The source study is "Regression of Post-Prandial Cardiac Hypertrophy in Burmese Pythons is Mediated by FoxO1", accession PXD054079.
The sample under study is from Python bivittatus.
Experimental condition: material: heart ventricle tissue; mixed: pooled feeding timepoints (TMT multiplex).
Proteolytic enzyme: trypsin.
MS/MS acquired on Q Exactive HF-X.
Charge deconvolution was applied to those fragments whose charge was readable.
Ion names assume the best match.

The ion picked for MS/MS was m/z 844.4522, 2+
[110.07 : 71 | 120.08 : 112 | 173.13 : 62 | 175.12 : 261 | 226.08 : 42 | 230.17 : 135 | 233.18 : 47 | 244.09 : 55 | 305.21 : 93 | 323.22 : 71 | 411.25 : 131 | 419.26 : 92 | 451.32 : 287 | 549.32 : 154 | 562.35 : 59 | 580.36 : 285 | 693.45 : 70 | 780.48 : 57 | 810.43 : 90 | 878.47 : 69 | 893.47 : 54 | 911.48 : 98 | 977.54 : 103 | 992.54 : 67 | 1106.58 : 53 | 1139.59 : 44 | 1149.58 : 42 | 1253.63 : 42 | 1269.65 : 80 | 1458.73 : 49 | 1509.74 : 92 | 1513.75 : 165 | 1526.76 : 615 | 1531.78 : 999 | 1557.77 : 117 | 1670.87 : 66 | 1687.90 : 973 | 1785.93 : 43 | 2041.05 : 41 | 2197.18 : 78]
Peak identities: immonium F 120.08, y1 175.12, tag ion 305.21, b1 419.26, y4 549.32, b4 810.43, y7 878.47, b5-H2O 893.47, b5 911.48, y8 977.54, b6-H2O 992.54, y9 1106.58, b7 1139.59, b8 1253.63, y10 1269.65, precursor 1687.90
Top hit: (+304.21)-NYEVTVENFLR
P(correct): 99%
Other candidates: none found
Modified residues: a TMTpro tag on the N-terminus
Precursor mass error: -0.2 ppm
From protein: GPI-anchor transamidase (PIGK, A0A9F2W8V6)
Protein positions: 125-135
Organism: Python bivittatus
Neutral mass: 1686.890 Da
Order not shown by the fragments: V6-E7, F9-L10